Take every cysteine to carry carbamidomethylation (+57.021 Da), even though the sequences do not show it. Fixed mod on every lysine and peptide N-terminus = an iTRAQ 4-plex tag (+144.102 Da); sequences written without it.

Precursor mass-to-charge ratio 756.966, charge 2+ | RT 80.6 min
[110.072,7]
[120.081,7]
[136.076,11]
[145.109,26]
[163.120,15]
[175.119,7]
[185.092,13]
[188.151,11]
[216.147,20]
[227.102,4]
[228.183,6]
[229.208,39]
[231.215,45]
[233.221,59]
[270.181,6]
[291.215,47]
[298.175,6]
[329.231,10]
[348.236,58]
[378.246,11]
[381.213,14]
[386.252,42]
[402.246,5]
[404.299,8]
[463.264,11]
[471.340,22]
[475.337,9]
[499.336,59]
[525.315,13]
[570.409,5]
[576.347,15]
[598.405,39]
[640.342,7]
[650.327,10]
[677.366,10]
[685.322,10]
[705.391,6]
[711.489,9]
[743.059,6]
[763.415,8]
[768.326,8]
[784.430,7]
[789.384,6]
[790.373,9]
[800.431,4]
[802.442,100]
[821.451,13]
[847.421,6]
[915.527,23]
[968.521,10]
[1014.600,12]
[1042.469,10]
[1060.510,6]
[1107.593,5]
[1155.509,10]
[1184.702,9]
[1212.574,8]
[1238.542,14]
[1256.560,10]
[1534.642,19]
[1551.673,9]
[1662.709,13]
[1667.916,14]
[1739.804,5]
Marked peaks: 145.109: intact tag, 188.151: a1, 216.147: b1, 227.102: internal PE, 270.181: internal GLV, 291.215: y1, 329.231: b2, 348.236: y2, 386.252: b3, 463.264: y3, 471.340: a4, 499.336: b4, 570.409: a5, 576.347: y4, 598.405: b5, 705.391: y5, 711.489: b6, 784.430: y6-H2O, 802.442: y6, 915.527: y7, 1014.600: y8, 1184.702: y10
Assignment: AIGLVIPELN(deam)GK
Est. probability: 0.99
Also possible: -
Mods: deamidation on N10; Chemical formula: C64[13C]6H121N15[15N]2O19; Intensity explained: 52%; Bond coverage: 11 of 11; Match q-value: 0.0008; Measured neutral mass: 1511.917 Da

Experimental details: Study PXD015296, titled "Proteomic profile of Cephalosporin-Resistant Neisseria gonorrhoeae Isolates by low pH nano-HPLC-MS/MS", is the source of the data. Biological source: Neisseria gonorrhoeae. The study compares the whole-cell proteomes of three extended-spectrum cephalosporin-resistant Neisseria gonorrhoeae clinical isolates with the susceptible reference strain ATCC 49226 to explore resistance mechanisms. All four strains were labelled with iTRAQ 4plex, mixed, and fractionated by high-pH reversed-phase chromatography before low-pH nano-LC-MS/MS. The sample: material: cells; medium: GC agar; time: 20 h growth; extract: whole-cell lysate, tryptic peptides; itraq channels: reference strain ATCC 49226 (114) and three cephalosporin-resistant clinical isolates (115, 116, 117). Digestion protease: trypsin. Acquisition was done on Q Exactive.